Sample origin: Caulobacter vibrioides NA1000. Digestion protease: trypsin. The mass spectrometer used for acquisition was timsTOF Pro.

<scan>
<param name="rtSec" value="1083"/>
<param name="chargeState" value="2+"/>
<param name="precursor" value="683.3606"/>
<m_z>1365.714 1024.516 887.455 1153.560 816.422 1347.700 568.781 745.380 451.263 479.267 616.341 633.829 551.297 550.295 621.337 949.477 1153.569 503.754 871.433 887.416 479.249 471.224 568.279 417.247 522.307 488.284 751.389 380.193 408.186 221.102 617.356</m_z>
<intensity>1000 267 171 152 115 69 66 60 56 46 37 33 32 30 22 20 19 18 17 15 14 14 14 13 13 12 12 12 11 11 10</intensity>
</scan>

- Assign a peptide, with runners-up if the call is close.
  VIEHAAEQAIER [secure, 99%]

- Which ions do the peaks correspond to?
  1365.71 → p+
1024.52 → y9+
887.46 → y8+
1153.56 → y10+
816.42 → y7+
745.38 → y6+
479.27 → b4+
616.34 → y5+
633.83 → y11++
550.30 → b5+
621.34 → b6+
949.48 → b9+
503.75 → y9-H2O++
568.28 → y10-H2O++
417.25 → y3+
522.31 → a5+
488.28 → y4+
380.19 → internal IEH